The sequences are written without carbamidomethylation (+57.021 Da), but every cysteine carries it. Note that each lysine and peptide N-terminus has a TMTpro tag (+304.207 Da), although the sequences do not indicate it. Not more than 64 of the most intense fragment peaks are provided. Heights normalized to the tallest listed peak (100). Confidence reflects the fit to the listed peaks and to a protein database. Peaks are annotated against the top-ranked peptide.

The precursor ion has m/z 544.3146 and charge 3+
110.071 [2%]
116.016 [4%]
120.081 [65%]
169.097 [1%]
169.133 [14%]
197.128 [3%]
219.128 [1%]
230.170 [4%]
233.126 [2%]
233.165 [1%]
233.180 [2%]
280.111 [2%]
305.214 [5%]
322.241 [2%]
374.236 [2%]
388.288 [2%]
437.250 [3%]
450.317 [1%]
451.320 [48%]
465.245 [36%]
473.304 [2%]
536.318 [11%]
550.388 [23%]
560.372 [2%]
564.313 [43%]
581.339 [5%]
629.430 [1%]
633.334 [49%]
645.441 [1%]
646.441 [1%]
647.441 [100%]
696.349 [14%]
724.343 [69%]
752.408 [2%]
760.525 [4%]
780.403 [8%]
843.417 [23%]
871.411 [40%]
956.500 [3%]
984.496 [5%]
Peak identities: 451.320 -> y1; 550.388 -> y2; 647.441 -> y3; 760.525 -> y4; 465.245 -> b1; 564.313 -> b2; 724.343 -> b3; 871.411 -> b4; 984.496 -> b5; 629.430 -> y3-18; 437.250 -> a1; 536.318 -> a2; 696.349 -> a3; 843.417 -> a4; 956.500 -> a5; 169.133 -> internal PV-28; 197.128 -> internal PV; 120.081 -> immonium F; 305.214 -> intact tag
Suggested sequence: CVCFLPVK
Estimated confidence: 0.99
PTMs: only the fixed ones
Molecular formula: C62[13C]14H125N13[15N]4O17S2
Precursor error: -0.7 ppm
Bonds covered: 7 of 7
From protein: Trimeric intracellular cation channel type A (Tmem38a, A6ZIQ8)
Organism: Rattus norvegicus
Precursor neutral mass: 1629.922 Da
Order taken from the database: none

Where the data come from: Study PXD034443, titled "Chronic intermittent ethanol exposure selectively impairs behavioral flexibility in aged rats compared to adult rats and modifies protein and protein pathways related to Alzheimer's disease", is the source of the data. The material is from Rattus norvegicus. Enzyme used for proteolysis: trypsin. Note that the instrument was Q Exactive HF.